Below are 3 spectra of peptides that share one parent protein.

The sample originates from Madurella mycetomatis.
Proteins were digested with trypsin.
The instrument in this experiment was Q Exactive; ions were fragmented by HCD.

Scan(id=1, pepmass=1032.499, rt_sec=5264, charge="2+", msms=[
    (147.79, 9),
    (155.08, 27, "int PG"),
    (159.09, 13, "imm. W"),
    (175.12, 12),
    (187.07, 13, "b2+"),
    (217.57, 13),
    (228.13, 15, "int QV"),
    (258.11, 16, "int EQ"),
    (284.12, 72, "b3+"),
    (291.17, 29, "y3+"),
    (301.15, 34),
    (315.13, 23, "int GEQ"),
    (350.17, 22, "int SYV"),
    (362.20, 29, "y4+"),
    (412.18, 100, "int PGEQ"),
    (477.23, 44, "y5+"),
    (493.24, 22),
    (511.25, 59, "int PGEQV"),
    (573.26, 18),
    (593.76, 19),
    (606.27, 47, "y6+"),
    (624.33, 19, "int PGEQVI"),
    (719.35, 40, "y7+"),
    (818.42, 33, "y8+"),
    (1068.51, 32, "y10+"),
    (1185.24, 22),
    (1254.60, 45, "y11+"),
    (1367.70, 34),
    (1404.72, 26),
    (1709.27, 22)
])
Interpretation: DAPGEQVIWSYVIEDASGK
Est. probability: 99%

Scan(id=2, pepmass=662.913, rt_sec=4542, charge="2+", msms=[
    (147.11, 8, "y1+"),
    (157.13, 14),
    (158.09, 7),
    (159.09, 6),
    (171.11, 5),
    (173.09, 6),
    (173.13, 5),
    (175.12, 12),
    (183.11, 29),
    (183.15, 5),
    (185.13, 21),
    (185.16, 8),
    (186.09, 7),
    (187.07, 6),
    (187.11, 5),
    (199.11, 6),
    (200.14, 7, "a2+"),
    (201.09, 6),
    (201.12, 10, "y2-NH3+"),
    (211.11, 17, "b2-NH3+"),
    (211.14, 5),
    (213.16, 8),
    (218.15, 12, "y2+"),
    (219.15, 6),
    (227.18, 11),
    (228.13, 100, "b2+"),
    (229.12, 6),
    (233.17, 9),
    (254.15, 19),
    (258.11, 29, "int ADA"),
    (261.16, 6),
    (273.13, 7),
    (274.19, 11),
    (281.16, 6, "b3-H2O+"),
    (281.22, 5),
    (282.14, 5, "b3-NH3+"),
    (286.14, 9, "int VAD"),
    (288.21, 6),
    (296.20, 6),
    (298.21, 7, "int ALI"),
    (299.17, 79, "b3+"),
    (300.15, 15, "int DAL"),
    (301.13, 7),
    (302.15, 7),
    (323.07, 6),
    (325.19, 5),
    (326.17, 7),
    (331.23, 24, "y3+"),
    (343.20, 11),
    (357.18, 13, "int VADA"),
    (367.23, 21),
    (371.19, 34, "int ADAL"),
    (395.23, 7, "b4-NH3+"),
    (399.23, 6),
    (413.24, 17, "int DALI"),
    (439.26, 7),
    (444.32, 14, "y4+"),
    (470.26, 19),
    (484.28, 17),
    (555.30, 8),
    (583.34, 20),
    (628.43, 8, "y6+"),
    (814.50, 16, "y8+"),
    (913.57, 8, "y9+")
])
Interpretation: LNALVADALILAK
Est. probability: 99%

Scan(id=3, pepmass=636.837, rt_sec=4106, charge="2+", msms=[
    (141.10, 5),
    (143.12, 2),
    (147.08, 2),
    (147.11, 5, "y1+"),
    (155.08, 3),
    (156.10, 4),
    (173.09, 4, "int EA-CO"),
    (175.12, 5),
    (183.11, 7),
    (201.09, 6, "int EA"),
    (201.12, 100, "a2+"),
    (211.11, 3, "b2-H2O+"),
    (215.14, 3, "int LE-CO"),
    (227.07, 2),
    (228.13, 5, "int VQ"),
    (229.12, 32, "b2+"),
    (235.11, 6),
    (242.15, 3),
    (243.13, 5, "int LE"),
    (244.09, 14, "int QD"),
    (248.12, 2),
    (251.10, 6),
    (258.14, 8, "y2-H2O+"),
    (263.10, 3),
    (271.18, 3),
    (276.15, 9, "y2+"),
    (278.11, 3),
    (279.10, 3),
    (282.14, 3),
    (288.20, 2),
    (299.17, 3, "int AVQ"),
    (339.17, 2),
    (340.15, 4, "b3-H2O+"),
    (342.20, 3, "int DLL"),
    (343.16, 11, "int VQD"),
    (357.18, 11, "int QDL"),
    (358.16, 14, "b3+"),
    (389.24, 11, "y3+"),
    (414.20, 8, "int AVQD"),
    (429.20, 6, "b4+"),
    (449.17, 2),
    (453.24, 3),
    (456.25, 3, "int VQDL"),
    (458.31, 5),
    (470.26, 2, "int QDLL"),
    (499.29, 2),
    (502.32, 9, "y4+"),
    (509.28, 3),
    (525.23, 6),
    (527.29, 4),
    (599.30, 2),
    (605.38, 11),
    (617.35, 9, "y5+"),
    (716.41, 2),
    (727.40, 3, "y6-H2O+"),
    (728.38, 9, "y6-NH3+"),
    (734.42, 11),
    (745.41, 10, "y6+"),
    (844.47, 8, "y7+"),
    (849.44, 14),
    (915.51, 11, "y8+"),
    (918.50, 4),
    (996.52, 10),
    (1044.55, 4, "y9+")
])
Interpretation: DLEAVQDLLEK
Est. probability: 99%

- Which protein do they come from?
  Glycylpeptide N-tetradecanoyltransferase (MMYC01_202562, A0A175W597).

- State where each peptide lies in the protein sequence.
  DLEAVQDLLEK (390-400), DAPGEQVIWSYVIEDASGK (425-443), LNALVADALILAK (493-505).

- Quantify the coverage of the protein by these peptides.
  In residues: 43 of 571, or 8%.